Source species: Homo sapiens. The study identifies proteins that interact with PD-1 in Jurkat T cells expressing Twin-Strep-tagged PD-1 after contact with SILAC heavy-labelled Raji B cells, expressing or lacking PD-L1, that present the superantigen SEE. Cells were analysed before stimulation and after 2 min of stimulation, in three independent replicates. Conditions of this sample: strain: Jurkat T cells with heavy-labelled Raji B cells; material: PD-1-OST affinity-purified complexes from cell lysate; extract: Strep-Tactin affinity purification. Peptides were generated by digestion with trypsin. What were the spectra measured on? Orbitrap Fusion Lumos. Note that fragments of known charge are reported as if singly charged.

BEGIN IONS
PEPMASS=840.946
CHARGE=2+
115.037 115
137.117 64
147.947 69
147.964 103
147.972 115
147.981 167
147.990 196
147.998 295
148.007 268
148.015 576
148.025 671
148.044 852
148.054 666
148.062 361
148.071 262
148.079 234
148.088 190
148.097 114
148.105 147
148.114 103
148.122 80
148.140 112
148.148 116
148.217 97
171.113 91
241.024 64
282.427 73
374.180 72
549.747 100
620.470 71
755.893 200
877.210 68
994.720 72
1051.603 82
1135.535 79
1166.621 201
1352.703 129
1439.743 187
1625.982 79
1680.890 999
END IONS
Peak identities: 1051.603 -> y9; 1166.621 -> y10; 1352.703 -> y11; 1439.743 -> y12; 755.893 -> y13++; 171.113 -> b2; 137.117 -> y1-H2O; 1680.890 -> parent
Best candidate: GLASWDEGHVLTFLK[Label:13C(6)15N(2)] [85%]
PTMs: a heavy SILAC label on K15 | Formula: C72[13C]6H117N17[15N]2O22 | Monoisotopic mass: 1679.8763 Da | Bonds covered: 5 of 14 | Protein: Sulfhydryl oxidase 2 (QSOX2, Q6ZRP7) | Species: Homo sapiens | Observed mass: 1679.877 Da